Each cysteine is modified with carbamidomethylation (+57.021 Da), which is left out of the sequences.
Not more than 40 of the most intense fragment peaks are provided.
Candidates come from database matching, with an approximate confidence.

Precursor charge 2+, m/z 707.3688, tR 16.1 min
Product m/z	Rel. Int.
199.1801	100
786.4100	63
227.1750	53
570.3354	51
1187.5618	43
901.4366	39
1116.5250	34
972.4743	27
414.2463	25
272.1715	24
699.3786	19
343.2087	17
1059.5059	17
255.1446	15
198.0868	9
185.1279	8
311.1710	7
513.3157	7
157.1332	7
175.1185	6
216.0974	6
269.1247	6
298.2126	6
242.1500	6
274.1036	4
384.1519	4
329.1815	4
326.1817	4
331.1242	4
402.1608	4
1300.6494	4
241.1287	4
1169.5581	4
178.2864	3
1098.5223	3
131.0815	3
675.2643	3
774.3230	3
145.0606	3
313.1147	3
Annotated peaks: 175.1185: y(1)+, 272.1715: y(2)+, 343.2087: y(3)+, 414.2463: y(4)+, 513.3157: y(5)+, 570.3354: y(6)+, 699.3786: y(7)+, 786.4100: y(8)+, 972.4743: y(10)+, 1059.5059: y(11)+, 1116.5250: y(12)+, 1187.5618: y(13)+, 1300.6494: y(14)+, 227.1750: b(2)+, 298.2126: b(3)+, 255.1446: y(2)-NH3+, 326.1817: y(3)-NH3+, 1098.5223: y(12)-H2O+, 1169.5581: y(13)-H2O+, 199.1801: a(2)+, 145.0606: int(GS), 157.1332: int(LA-CO), 185.1279: int(LA), 198.0868: int(AGS-H2O), 216.0974: int(AGS), 242.1500: int(LAG), 274.1036: int(SAD), 329.1815: int(LAGS), 331.1242: int(GSAD)
Sequence: ILAGSADSEGVAAPR
Confidence in the match: 0.99
PTMs: none
Formula: C59H100N18O22
Theoretical neutral mass: 1412.7260 Da
Backbone bonds with an ion: 13 of 14
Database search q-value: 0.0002
Source protein: ProSAAS (PCSK1N, Q9UHG2)
Protein positions: 202-216
Order not shown by the fragments: A6-D7

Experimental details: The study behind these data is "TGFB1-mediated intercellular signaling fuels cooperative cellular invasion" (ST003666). Origin (species): Homo sapiens. Conditioned media from leader and follower cultures; label-free LC-MS/MS proteomics on Orbitrap Fusion Lumos, searched against human UniProtKB/Swiss-Prot. Recorded for this sample: material: conditioned medium; strain: follower subpopulation. Cleaved with trypsin. Tandem mass spectra were obtained on Thermo Orbitrap Fusion Lumos Tribrid by means of HCD fragmentation.